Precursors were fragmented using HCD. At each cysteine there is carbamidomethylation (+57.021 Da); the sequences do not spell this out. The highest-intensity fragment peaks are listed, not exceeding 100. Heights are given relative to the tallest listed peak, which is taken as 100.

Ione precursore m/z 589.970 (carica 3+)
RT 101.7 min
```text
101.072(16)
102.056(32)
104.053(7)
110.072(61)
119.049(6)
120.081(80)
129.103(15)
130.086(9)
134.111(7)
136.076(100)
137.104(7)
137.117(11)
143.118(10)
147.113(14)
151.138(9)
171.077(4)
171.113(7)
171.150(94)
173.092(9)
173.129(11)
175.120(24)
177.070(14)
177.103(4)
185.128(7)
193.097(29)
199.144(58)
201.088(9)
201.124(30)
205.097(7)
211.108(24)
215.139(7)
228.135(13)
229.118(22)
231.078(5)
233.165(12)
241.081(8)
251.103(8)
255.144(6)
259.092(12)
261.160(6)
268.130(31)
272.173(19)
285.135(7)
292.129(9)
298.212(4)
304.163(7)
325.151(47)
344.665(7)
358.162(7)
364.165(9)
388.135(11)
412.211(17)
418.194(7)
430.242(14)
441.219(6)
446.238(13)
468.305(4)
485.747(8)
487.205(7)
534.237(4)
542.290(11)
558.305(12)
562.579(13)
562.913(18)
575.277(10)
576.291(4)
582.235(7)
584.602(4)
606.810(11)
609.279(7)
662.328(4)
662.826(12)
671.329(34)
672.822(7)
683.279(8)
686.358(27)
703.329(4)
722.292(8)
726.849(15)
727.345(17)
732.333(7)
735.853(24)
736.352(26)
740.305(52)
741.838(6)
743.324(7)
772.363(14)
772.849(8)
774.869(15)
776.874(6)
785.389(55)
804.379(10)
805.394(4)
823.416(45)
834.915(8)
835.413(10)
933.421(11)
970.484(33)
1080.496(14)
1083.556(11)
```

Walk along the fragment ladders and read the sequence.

A neutral mass of 1766.888 Da follows from the precursor at m/z 589.970 with charge 3+.

The y ladder begins at 19.018 (water plus a proton) and is read from the C-terminus:
y1 175.120: +156.102 = R
y2 272.173: +97.053 = P
y4 430.242: +158.069 = tentatively A + S, or G + T, order unknown
y5 558.305: +128.063 = Q
y6 686.358: +128.053 = Q
y7 823.416: +137.058 = H
y8 970.484: +147.068 = F
y9 1083.556: +113.072 = L/I
Beyond the last y ion, up to the whole peptide (MH+): 684.34 = a gap that this step does not resolve

b fragments, read from the N-terminus, starting with one proton (1.007):
b2 199.144: +198.137 = possibly V + V
b3 298.212: +99.068 = V

Between the cleavages of b 298.212 and y 1083.556, by the precursor mass: 387.13 = a gap that this step does not resolve

Reading, N- to C-terminus: [gap 198.137]V[gap 387.13]LFHQQ[gap 158.069]PR (unresolved stretches are given as masses). Any L could be I.

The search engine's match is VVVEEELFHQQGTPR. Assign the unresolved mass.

VV weighs 198.137, for the gap of 198.137.
EEE weighs 387.128, for the gap of 387.13.
GT weighs 158.069, for the gap of 158.069.
The whole peptide comes to 1766.895 Da, against 1766.888 measured.

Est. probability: 90%
Matched peaks:
* 101.072 = Imm-Q
* 102.056 = Imm-E
* 110.072 = Imm-H
* 120.081 = Imm-F
* 171.150 = a2
* 175.120 = y1
* 199.144 = b2
* 201.124 = internal VE-CO
* 211.108 = internal VE-H2O
* 229.118 = internal VE
* 233.165 = internal LF-CO
* 241.081 = internal EE-H2O
* 255.144 = y2-NH3
* 259.092 = internal EE
* 261.160 = internal LF
* 272.173 = y2
* 285.135 = internal FH
* 298.212 = b3
* 358.162 = internal VEE
* 388.135 = internal EEE
* 412.211 = y7^2
* 430.242 = y4
* 485.747 = y8^2
* 487.205 = internal VEEE
* 542.290 = y9^2
* 558.305 = y5
* 606.810 = y10^2
* 662.328 = y11-H2O^2
* 662.826 = y11-NH3^2
* 671.329 = y11^2
* 686.358 = y6
* 726.849 = y12-H2O^2
* 727.345 = y12-NH3^2
* 735.853 = y12^2
* 736.352 = y12^2 13C
* 776.874 = y13-NH3^2
* 785.389 = y13^2
* 823.416 = y7
* 834.915 = y14^2
* 835.413 = y14^2 13C
* 970.484 = y8
* 1083.556 = y9